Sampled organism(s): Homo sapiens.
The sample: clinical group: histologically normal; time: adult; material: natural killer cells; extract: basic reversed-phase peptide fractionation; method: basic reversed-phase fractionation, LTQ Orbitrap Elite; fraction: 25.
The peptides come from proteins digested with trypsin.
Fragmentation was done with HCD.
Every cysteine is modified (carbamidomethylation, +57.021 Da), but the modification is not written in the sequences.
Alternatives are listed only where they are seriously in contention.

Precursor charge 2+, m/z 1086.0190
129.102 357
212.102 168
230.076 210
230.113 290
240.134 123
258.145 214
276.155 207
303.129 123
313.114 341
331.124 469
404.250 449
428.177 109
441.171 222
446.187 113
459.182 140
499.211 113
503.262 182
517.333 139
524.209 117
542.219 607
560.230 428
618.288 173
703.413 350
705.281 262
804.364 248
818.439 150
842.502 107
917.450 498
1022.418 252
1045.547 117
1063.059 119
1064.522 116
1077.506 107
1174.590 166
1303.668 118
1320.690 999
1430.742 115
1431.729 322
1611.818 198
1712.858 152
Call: (carb)-ADTQTYQPYNKDWIKEK (secure)
Formula: C97H143N25O32 | Theoretical neutral mass: 2170.0331 Da | Residues whose order the peaks leave open: A1-D2, Y6-Q7, P8-K11, E16-K17
Peak annotations:
ion	m/z
y1-H2O	129.102
internal-TQ-H2O	212.102
b2	230.076
internal-TQ	230.113
y2-H2O	258.145
y2	276.155
a3	303.129
b3-H2O	313.114
b3	331.124
y3	404.250
b4-H2O	441.171
internal-DTQT	446.187
b4	459.182
internal-PYNK	503.262
y4	517.333
b5-H2O	542.219
b5	560.230
internal-PYNKD	618.288
y5	703.413
b6-H2O	705.281
internal-PYNKDW	804.364
y6	818.439
precursor-NH3²⁺	1077.506
y10-NH3	1303.668
y10	1320.690
y11-H2O	1430.742
y11-NH3	1431.729
y12	1611.818
y13	1712.858